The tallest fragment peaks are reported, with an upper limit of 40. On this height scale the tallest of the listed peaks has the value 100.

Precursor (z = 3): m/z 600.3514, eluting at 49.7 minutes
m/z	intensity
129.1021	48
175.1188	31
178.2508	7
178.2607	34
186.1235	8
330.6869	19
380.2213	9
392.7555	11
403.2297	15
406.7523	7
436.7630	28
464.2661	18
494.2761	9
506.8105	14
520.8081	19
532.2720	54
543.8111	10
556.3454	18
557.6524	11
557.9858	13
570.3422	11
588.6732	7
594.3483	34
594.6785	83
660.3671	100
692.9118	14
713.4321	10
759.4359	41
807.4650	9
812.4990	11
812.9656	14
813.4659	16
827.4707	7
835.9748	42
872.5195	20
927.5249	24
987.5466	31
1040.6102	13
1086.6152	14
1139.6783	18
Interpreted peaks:
175.1188,y_1
186.1235,b_2
330.6869,y_5^2+
380.2213,y_6^2+
403.2297,y_3
406.7523,b_8^2+
436.7630,y_7^2+
464.2661,b_9^2+
494.2761,y_8^2+
520.8081,b_10^2+
532.2720,y_4
543.8111,y_9^2+
557.6524,y_15^3+
557.9858,y_15^3+ iso1
570.3422,b_11^2+
594.3483,parent-H2O^3+
594.6785,parent-NH3^3+
660.3671,y_5
692.9118,y_12^2+
713.4321,b_7
759.4359,y_6
807.4650,y_14^2+
812.4990,b_8
812.9656,b_15^2+
813.4659,b_15^2+ iso1
835.9748,y_15^2+
872.5195,y_7
927.5249,b_9
987.5466,y_8
1040.6102,b_10
1086.6152,y_9
1139.6783,b_11
ID: KGTQGKIVDLVKELDR
Confidence: secure
Mass error: +0.6 ppm | Matched intensity: 84% | Bonds covered: 11 of 15 | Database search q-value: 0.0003 | Organism: Homo sapiens | Measured neutral mass: 1798.032 Da | Order not fixed by the main ion series: T3-Q4, G5-I7, L14-D15

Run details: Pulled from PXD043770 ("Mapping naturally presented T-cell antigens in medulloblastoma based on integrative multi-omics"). Organism(s): Homo sapiens. Sample details: material: brain tumor tissue; clinical group: medulloblastoma; extract: HLA class II immunoprecipitation (Tü39 and L243). Note that the peptides were measured with no protease digestion. Instrument: Orbitrap Fusion Lumos, HCD.